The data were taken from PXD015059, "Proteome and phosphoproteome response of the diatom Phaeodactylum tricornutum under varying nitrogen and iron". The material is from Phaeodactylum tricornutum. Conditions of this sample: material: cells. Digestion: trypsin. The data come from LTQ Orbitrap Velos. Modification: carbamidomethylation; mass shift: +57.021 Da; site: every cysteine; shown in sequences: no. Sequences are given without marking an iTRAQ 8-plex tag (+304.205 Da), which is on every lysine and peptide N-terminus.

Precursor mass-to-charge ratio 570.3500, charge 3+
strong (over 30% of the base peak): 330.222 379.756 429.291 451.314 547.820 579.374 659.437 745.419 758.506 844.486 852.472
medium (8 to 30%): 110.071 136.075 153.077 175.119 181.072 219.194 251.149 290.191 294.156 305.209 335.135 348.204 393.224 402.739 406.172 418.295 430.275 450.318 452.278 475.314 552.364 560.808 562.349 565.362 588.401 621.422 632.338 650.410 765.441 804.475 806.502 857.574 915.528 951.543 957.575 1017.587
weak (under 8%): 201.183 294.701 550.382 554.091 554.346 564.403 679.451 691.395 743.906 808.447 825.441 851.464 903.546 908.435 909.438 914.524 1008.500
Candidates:
1) AVIAVVSDAQK - 99%
Modified residues: only the fixed ones; Calculated mass: 1708.0344 Da; Error: -3.7 ppm; Cleavages seen: 9 of 10; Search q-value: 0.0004; Organism: Phaeodactylum tricornutum
Identified fragments: 290.191: y2²⁺ | 305.209: intact tag | 451.314: y1 | 475.314: b2 | 562.349: y2-NH3 | 579.374: y2 | 588.401: b3 | 650.410: y3 | 659.437: b4 | 758.506: b5 | 765.441: y4 | 852.472: y5 | 857.574: b6 | 951.543: y6